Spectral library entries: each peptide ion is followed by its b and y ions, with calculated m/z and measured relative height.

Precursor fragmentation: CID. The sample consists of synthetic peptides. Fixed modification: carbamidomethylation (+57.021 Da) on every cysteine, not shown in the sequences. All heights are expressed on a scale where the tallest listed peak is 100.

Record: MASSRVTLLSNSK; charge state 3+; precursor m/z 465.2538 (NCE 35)
147.113 : 1 [y(1)]; 203.085 : 12 [b(2)]; 218.114 : 1 [y(4)(2+)]; 234.145 : 1 [y(2)]; 267.129 : 1 [b(5)(2+)]; 274.656 : 2 [y(5)(2+)]; 290.117 : 1 [b(3)]; 316.663 : 2 [b(6)(2+)]
331.198 : 2 [y(6)(2+)]; 348.188 : 1 [y(3)]; 367.187 : 4 [b(7)(2+)]; 377.149 : 1 [b(4)]; 381.721 : 1 [y(7)(2+)]; 423.729 : 3 [b(8)(2+)]; 431.256 : 2 [y(8)(2+)]; 435.220 : 10 [y(4)]
480.271 : 2 [b(9)(2+)]; 509.306 : 1 [y(9)(2+)]; 523.787 : 1 [b(10)(2+)]; 533.250 : 1 [b(5)]; 548.304 : 11 [y(5)]; 552.822 : 7 [y(10)(2+)]; 596.338 : 95 [y(11)(2+)]; 631.857 : 100 [y(12)(2+)]
632.318 : 100 [b(6)]; 661.388 : 5 [y(6)]; 733.366 : 2 [b(7)]; 762.436 : 2 [y(7)]; 846.450 : 2 [b(8)]; 861.504 : 1 [y(8)]; 959.534 : 1 [b(9)]; 1046.566 : 1 [b(10)]

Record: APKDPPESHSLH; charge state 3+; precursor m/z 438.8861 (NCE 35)
135.084 : 1 [y(2)(2+)]; 149.100 : 1 [b(3)(2+)]; 156.077 : 3 [y(1)]; 169.097 : 1 [b(2)]; 206.613 : 1 [b(4)(2+)]; 247.130 : 1 [y(4)(2+)]; 255.140 : 1 [b(5)(2+)]; 269.161 : 1 [y(2)]
290.646 : 4 [y(5)(2+)]; 297.192 : 2 [b(3)]; 303.666 : 1 [b(6)(2+)]; 355.167 : 1 [y(6)(2+)]; 356.193 : 1 [y(3)]; 368.187 : 1 [b(7)(2+)]; 403.693 : 4 [y(7)(2+)]; 411.703 : 1 [b(8)(2+)]
412.219 : 40 [b(4)]; 452.220 : 100 [y(8)(2+)]; 480.233 : 1 [b(9)(2+)]; 493.252 : 1 [y(4)]; 509.272 : 1 [b(5)]; 509.733 : 1 [y(9)(2+)]; 523.749 : 1 [b(10)(2+)]; 573.781 : 3 [y(10)(2+)]
580.284 : 4 [y(5)]; 580.291 : 4 [b(11)(2+)]; 606.325 : 1 [b(6)]; 622.307 : 2 [y(11)(2+)]; 709.326 : 1 [y(6)]; 735.367 : 1 [b(7)]; 806.379 : 1 [y(7)]; 822.399 : 1 [b(8)]
903.432 : 1 [y(8)]; 1018.459 : 1 [y(9)]; 1146.554 : 1 [y(10)]

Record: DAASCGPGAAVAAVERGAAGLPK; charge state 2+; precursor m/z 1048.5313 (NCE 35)
345.140 : 1 [b(4)]; 357.250 : 2 [y(3)]; 414.271 : 4 [y(4)]; 485.308 : 8 [y(5)]; 505.171 : 2 [b(5)]; 556.345 : 4 [y(6)]; 562.193 : 3 [b(6)]; 570.330 : 3 [y(12)(2+)]
613.367 : 8 [y(7)]; 655.383 : 6 [y(14)(2+)]; 659.245 : 4 [b(7)]; 716.267 : 3 [b(8)]; 719.412 : 3 [y(16)(2+)]; 742.352 : 6 [b(16)(2+)]; 767.939 : 9 [y(17)(2+)]; 769.468 : 19 [y(8)]
787.304 : 9 [b(9)]; 796.449 : 5 [y(18)(2+)]; 806.381 : 4 [b(18)(2+)]; 841.899 : 8 [b(19)(2+)]; 858.341 : 7 [b(10)]; 870.410 : 12 [b(20)(2+)]; 876.465 : 16 [y(19)(2+)]; 898.510 : 15 [y(9)]
919.981 : 16 [y(20)(2+)]; 955.499 : 17 [y(21)(2+)]; 957.409 : 11 [b(11)]; 975.479 : 13 [b(22)(2+)]; 991.018 : 100 [y(22)(2+)]; 997.579 : 19 [y(10)]; 1028.447 : 10 [b(12)]; 1068.616 : 16 [y(11)]
1099.484 : 9 [b(13)]; 1139.653 : 24 [y(12)]; 1198.552 : 3 [b(14)]; 1238.722 : 12 [y(13)]; 1309.759 : 13 [y(14)]; 1327.595 : 3 [b(15)]; 1380.796 : 4 [y(15)]; 1437.817 : 2 [y(16)]
1483.696 : 4 [b(16)]; 1534.870 : 7 [y(17)]; 1540.717 : 4 [b(17)]; 1591.891 : 5 [y(18)]; 1611.754 : 8 [b(18)]; 1682.792 : 10 [b(19)]; 1739.813 : 6 [b(20)]; 1838.954 : 1 [y(20)]
1852.897 : 37 [b(21)]; 1949.950 : 1 [b(22)]

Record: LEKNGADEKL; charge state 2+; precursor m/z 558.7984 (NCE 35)
243.134 : 23 [b(2)]; 260.197 : 13 [y(2)]; 364.682 : 1 [b(7)(2+)]; 371.229 : 46 [b(3)]; 389.239 : 74 [y(3)]; 429.204 : 14 [b(8)(2+)]; 437.735 : 76 [y(8)(2+)]; 485.272 : 23 [b(4)]
493.251 : 74 [b(9)(2+)]; 502.256 : 63 [y(9)(2+)]; 504.266 : 11 [y(4)]; 542.293 : 12 [b(5)]; 575.304 : 3 [y(5)]; 613.330 : 9 [b(6)]; 632.325 : 20 [y(6)]; 728.357 : 100 [b(7)]
746.368 : 47 [y(7)]; 857.400 : 30 [b(8)]; 874.463 : 39 [y(8)]; 985.495 : 4 [b(9)]; 1003.505 : 4 [y(9)]

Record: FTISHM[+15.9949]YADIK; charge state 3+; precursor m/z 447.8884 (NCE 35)
147.113 : 9 [y(1)]; 188.116 : 1 [y(3)(2+)]; 249.123 : 26 [b(2)]; 260.197 : 58 [y(2)]; 305.166 : 1 [y(5)(2+)]; 362.207 : 5 [b(3)]; 367.171 : 2 [b(6)(2+)]; 375.224 : 7 [y(3)]
378.683 : 2 [y(6)(2+)]; 447.213 : 1 [y(7)(2+)]; 448.702 : 1 [b(7)(2+)]; 449.239 : 1 [b(4)]; 484.221 : 3 [b(8)(2+)]; 490.729 : 33 [y(8)(2+)]; 541.734 : 54 [b(9)(2+)]; 547.271 : 100 [y(9)(2+)]
586.298 : 3 [b(5)]; 597.795 : 55 [y(10)(2+)]; 598.276 : 55 [b(10)(2+)]; 609.324 : 5 [y(5)]; 733.334 : 1 [b(6)]; 756.360 : 2 [y(6)]; 896.397 : 1 [b(7)]; 967.434 : 1 [b(8)]
980.451 : 1 [y(8)]; 1082.461 : 1 [b(9)]

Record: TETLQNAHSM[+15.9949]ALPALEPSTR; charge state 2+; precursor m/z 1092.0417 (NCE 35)
332.145 : 1 [b(3)]; 363.199 : 1 [y(3)]; 445.229 : 1 [b(4)]; 460.251 : 33 [y(4)]; 527.798 : 1 [y(10)(2+)]; 565.251 : 1 [b(10)(2+)]; 573.288 : 1 [b(5)]; 589.294 : 12 [y(5)]
601.316 : 1 [y(11)(2+)]; 657.311 : 1 [b(12)(2+)]; 687.331 : 1 [b(6)]; 702.378 : 6 [y(6)]; 713.361 : 2 [y(13)(2+)]; 741.356 : 3 [b(14)(2+)]; 758.368 : 3 [b(7)]; 773.415 : 3 [y(7)]
805.901 : 3 [y(15)(2+)]; 862.420 : 1 [b(16)(2+)]; 869.931 : 2 [y(16)(2+)]; 870.468 : 100 [y(8)]; 895.427 : 10 [b(8)]; 910.946 : 1 [b(17)(2+)]; 926.473 : 4 [y(17)(2+)]; 954.462 : 1 [b(18)(2+)]
976.997 : 13 [y(18)(2+)]; 982.459 : 8 [b(9)]; 983.552 : 15 [y(9)]; 1041.518 : 1 [y(19)(2+)]; 1054.589 : 10 [y(10)]; 1129.494 : 4 [b(10)]; 1200.531 : 8 [b(11)]; 1201.625 : 11 [y(11)]
1288.657 : 14 [y(12)]; 1313.615 : 46 [b(12)]; 1410.668 : 1 [b(13)]; 1425.715 : 12 [y(13)]; 1481.705 : 4 [b(14)]; 1496.753 : 5 [y(14)]; 1594.789 : 8 [b(15)]; 1610.796 : 4 [y(15)]
1723.832 : 14 [b(16)]; 1738.854 : 1 [y(16)]; 1820.885 : 1 [b(17)]; 1851.938 : 1 [y(17)]; 1907.917 : 1 [b(18)]; 1952.986 : 1 [y(18)]

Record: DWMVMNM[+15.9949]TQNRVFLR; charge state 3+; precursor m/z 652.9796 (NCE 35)
218.139 : 1 [y(3)(2+)]; 288.203 : 1 [y(2)]; 302.114 : 16 [b(2)]; 345.724 : 2 [y(5)(2+)]; 402.746 : 7 [y(6)(2+)]; 433.154 : 9 [b(3)]; 435.271 : 3 [y(3)]; 466.775 : 3 [y(7)(2+)]
517.299 : 9 [y(8)(2+)]; 532.222 : 7 [b(4)]; 534.340 : 3 [y(4)]; 663.263 : 1 [b(5)]; 690.441 : 1 [y(5)]; 712.299 : 4 [b(11)(2+)]; 713.358 : 51 [y(11)(2+)]; 761.834 : 4 [b(12)(2+)]
762.892 : 65 [y(12)(2+)]; 777.306 : 2 [b(6)]; 804.484 : 1 [y(6)]; 828.413 : 100 [y(13)(2+)]; 835.368 : 3 [b(13)(2+)]; 891.910 : 3 [b(14)(2+)]; 921.452 : 2 [y(14)(2+)]; 924.341 : 2 [b(7)]
932.542 : 2 [y(7)]; 1025.389 : 1 [b(8)]; 1033.590 : 1 [y(8)]; 1153.448 : 1 [b(9)]; 1267.490 : 1 [b(10)]; 1522.660 : 1 [b(12)]

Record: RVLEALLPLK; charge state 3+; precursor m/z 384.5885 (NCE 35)
147.113 : 4 [y(1)]; 179.128 : 3 [y(3)(2+)]; 185.134 : 3 [b(3)(2+)]; 235.670 : 19 [y(4)(2+)]; 249.655 : 13 [b(4)(2+)]; 256.177 : 6 [b(2)]; 260.197 : 1 [y(2)]; 285.174 : 22 [b(5)(2+)]
292.213 : 25 [y(5)(2+)]; 327.731 : 33 [y(6)(2+)]; 341.716 : 60 [b(6)(2+)]; 357.250 : 100 [y(3)]; 369.261 : 17 [b(3)]; 392.252 : 2 [y(7)(2+)]; 398.258 : 69 [b(7)(2+)]; 446.784 : 2 [b(8)(2+)]
448.794 : 1 [y(8)(2+)]; 470.334 : 87 [y(4)]; 498.303 : 34 [b(4)]; 498.329 : 34 [y(9)(2+)]; 503.326 : 4 [b(9)(2+)]; 569.341 : 61 [b(5)]; 583.418 : 27 [y(5)]; 654.455 : 17 [y(6)]
682.425 : 34 [b(6)]; 783.497 : 1 [y(7)]; 795.509 : 2 [b(7)]

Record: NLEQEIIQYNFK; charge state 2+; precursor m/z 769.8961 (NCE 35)
228.134 : 4 [b(2)]; 294.181 : 10 [y(2)]; 357.177 : 15 [b(3)]; 408.224 : 33 [y(3)]; 463.261 : 1 [y(7)(2+)]; 485.235 : 9 [b(4)]; 571.287 : 84 [y(4)]; 614.278 : 19 [b(5)]
656.333 : 33 [y(10)(2+)]; 699.346 : 100 [y(5)]; 712.875 : 7 [y(11)(2+)]; 727.362 : 60 [b(6)]; 812.430 : 99 [y(6)]; 840.446 : 50 [b(7)]; 925.514 : 44 [y(7)]; 968.505 : 34 [b(8)]
1054.557 : 36 [y(8)]; 1131.568 : 33 [b(9)]; 1182.615 : 35 [y(9)]; 1245.611 : 14 [b(10)]; 1311.658 : 17 [y(10)]; 1392.679 : 12 [b(11)]; 1424.742 : 1 [y(11)]

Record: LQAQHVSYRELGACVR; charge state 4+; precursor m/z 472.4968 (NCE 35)
175.119 : 1 [y(1)]; 217.613 : 1 [y(3)(2+)]; 242.150 : 5 [b(2)]; 253.131 : 1 [y(4)(2+)]; 274.187 : 1 [y(2)]; 281.642 : 1 [y(5)(2+)]; 289.656 : 1 [b(5)(2+)]; 313.187 : 1 [b(3)]
338.184 : 1 [y(6)(2+)]; 339.190 : 1 [b(6)(2+)]; 375.194 : 1 [y(9)(3+)]; 382.706 : 1 [b(7)(2+)]; 402.705 : 1 [y(7)(2+)]; 404.205 : 1 [y(10)(3+)]; 434.218 : 1 [y(3)]; 437.228 : 2 [y(11)(3+)]
441.246 : 1 [b(4)]; 442.570 : 1 [b(11)(3+)]; 461.577 : 1 [b(12)(3+)]; 464.238 : 10 [b(8)(2+)]; 480.756 : 1 [y(8)(2+)]; 482.914 : 9 [y(12)(3+)]; 485.256 : 1 [b(13)(3+)]; 505.255 : 1 [y(4)]
525.600 : 1 [y(13)(3+)]; 549.279 : 100 [y(14)(3+)]; 562.277 : 3 [y(5)]; 562.287 : 3 [y(9)(2+)]; 571.623 : 1 [b(15)(3+)]; 578.305 : 2 [b(5)]; 591.965 : 16 [y(15)(3+)]; 605.803 : 18 [y(10)(2+)]
606.810 : 4 [b(10)(2+)]; 655.338 : 6 [y(11)(2+)]; 663.352 : 1 [b(11)(2+)]; 675.361 : 1 [y(6)]; 677.373 : 1 [b(6)]; 691.862 : 1 [b(12)(2+)]; 723.867 : 5 [y(12)(2+)]; 727.381 : 1 [b(13)(2+)]
787.896 : 1 [y(13)(2+)]; 804.403 : 1 [y(7)]; 807.396 : 1 [b(14)(2+)]; 823.415 : 1 [y(14)(2+)]; 856.930 : 1 [b(15)(2+)]; 887.444 : 1 [y(15)(2+)]; 927.468 : 1 [b(8)]

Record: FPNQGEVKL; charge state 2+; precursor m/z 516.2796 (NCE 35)
245.128 : 11 [b(2)]; 260.197 : 16 [y(2)]; 273.168 : 1 [y(5)(2+)]; 337.198 : 1 [y(6)(2+)]; 359.171 : 29 [b(3)]; 359.265 : 29 [y(3)]; 394.219 : 10 [y(7)(2+)]; 442.745 : 100 [y(8)(2+)]
487.230 : 9 [b(4)]; 488.308 : 8 [y(4)]; 544.251 : 2 [b(5)]; 545.329 : 14 [y(5)]; 673.294 : 38 [b(6)]; 673.388 : 38 [y(6)]; 772.362 : 43 [b(7)]; 787.431 : 30 [y(7)]
884.484 : 11 [y(8)]; 900.457 : 12 [b(8)]